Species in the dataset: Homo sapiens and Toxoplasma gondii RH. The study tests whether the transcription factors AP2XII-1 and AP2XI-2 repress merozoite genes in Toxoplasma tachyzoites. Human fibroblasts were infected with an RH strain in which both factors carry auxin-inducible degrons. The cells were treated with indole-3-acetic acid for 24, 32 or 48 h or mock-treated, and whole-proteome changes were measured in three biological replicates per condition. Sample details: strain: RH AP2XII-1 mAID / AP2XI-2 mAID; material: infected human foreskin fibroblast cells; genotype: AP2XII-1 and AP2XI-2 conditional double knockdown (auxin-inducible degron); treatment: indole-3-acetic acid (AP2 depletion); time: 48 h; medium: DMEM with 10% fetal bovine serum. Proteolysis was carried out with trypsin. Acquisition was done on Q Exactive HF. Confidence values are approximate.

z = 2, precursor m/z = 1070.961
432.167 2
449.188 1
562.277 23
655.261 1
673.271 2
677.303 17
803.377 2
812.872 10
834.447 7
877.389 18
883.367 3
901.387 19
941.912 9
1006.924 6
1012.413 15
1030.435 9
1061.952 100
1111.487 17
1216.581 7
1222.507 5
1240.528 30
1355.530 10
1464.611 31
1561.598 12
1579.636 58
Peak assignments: 432.167 is y4-NH3; 449.188 is y4; 562.277 is y5; 655.261 is b5-H2O; 673.271 is b5; 677.303 is y6; 812.872 is y14(2+); 877.389 is y15(2+); 883.367 is b7-H2O; 901.387 is b7; 941.912 is y16(2+); 1012.413 is y9; 1030.435 is b8; 1061.952 is precursor-H2O(2+); 1111.487 is y10; 1222.507 is y11-H2O; 1240.528 is y11; 1355.530 is y12; 1464.611 is b12; 1579.636 is b13
Best candidate: EEEERLDEVGYDDIGGC(+57.02)R (confident, 99%)
Mods: carbamidomethylation on C17 | Theoretical neutral mass: 2139.9015 Da | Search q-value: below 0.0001 | Measured neutral mass: 2139.907 Da | Order not fixed by the main ion series: G10-D12, G15-R18